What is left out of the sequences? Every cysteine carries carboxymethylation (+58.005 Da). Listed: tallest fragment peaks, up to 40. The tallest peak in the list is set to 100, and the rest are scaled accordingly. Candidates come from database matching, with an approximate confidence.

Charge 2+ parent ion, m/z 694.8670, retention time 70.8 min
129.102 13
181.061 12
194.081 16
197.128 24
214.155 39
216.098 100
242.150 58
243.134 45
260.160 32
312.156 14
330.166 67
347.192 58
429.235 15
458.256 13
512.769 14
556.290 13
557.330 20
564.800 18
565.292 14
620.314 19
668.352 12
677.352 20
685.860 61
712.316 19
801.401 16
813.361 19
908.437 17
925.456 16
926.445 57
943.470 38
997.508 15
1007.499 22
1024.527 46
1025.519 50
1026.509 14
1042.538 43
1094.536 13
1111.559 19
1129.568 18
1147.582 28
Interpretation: QLDEKDTLVSQL
Probability correct: 85%
Other contenders: none
Calculated monoisotopic mass: 1387.7195 Da; Intensity explained: 77%; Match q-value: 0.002; Cleavage: one end was not made by the enzyme; Stretches of unproven order: Q1-L2, D3-L8, Q11-L12
Fragment assignments: 260.160 is y2, 347.192 is y3, 1147.582 is y10, 242.150 is b2, 943.470 is b8, 1042.538 is b9, 1129.568 is b10, 565.292 is b10^2, 243.134 is y2-17, 330.166 is y3-17, 429.235 is y4-17, 712.316 is b6-17, 813.361 is b7-17, 925.456 is b8-18, 926.445 is b8-17, 1024.527 is b9-18, 1025.519 is b9-17, 512.769 is b9-18^2, 1111.559 is b10-18, 556.290 is b10-18^2, 620.314 is b11-18^2, 214.155 is a2, 685.860 is prec-18^2, 216.098 is SQ internal

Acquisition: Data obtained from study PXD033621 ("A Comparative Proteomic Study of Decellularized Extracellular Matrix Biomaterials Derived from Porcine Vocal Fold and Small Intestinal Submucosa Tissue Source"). The origin of the sample is Sus scrofa. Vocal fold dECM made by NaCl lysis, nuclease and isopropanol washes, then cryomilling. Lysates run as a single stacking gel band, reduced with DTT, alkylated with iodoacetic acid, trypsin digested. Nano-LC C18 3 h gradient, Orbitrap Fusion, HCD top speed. Experimental condition: material: vocal fold; treatment: decellularized. Enzyme used for proteolysis: trypsin. These spectra were measured on Orbitrap Fusion.